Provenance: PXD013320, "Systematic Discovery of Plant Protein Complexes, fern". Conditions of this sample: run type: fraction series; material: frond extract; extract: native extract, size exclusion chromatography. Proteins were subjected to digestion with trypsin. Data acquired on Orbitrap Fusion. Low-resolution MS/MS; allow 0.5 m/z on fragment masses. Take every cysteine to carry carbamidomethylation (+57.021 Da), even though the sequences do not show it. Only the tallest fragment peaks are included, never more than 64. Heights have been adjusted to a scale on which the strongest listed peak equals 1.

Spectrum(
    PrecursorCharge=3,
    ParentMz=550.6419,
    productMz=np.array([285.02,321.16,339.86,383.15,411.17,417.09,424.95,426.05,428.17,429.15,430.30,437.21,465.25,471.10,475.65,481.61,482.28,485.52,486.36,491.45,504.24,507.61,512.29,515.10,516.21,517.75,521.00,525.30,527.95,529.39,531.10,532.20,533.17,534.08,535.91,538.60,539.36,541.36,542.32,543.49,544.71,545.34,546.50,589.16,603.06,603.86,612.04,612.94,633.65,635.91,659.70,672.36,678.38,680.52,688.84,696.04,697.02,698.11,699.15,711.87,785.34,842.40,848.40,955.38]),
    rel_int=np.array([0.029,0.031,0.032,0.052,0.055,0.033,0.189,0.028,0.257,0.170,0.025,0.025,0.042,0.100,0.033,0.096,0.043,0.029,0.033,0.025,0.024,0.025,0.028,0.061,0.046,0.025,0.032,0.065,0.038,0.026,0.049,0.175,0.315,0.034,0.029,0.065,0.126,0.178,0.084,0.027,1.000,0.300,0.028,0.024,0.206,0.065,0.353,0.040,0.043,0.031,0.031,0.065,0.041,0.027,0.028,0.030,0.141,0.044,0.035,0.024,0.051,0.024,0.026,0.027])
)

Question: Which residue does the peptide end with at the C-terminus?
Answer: The residue is arginine (R).

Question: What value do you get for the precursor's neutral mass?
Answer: Subtract 1.00728 from the m/z and multiply the result by 3: 1648.904 Da.

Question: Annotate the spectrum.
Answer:
541.36: y5
678.38: y6 +H
848.40: y8 +GL
424.95: y8^2
481.61: y9^2 +I
697.02: y13^2
428.17: y4 or b4
603.06: b11-H2O^2 or y11-H2O^2
612.04: y11^2 or b11^2
544.71: prec-H2O^3

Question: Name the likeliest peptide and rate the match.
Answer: QEGLNFIGLHIPVGR [99%]